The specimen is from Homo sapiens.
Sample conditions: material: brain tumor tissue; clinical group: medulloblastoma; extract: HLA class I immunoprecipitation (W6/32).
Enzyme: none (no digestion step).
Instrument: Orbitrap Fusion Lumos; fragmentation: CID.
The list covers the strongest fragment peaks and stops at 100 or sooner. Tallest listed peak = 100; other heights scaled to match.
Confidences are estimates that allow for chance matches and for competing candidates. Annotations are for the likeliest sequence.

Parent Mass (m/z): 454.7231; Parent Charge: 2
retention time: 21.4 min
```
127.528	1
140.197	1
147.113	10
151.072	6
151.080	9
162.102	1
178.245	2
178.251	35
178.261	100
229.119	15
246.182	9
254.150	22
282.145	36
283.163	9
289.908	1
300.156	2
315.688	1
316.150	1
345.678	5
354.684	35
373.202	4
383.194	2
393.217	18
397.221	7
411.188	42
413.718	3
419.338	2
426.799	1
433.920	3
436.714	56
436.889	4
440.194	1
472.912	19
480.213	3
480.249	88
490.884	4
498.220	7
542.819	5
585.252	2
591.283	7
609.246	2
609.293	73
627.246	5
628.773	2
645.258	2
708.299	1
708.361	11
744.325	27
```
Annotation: y1 +K at 147.113 | y2 +V at 246.182 | y3 +M(ox) at 393.217 | y4 +S at 480.249 | y5 +E at 609.293 | y6 +V at 708.361 | y6++ at 354.684 | b3 +EAV at 300.156 | y5-H2O at 591.283 | y6-H2O++ at 345.678 | b3-H2O at 282.145 | b4-H2O at 411.188 | b5-H2O at 498.220 | b6-H2O at 645.258 | b7-H2O at 744.325 | VE internal at 229.119 | VES internal at 316.150
Candidates, best first:
1. EAVESM(ox)VK (99%)
Modifications: oxidation on M6
Molecular formula: C37H65N9O15S
Precursor mass error: -0.5 ppm
Matched intensity: 55%
Cleavages seen: 6 of 7
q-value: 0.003
Source protein: Protein FAM136A (FAM136A, Q96C01)
Position in protein: 11-18
Species: Homo sapiens
Stretches of unproven order: E1-A2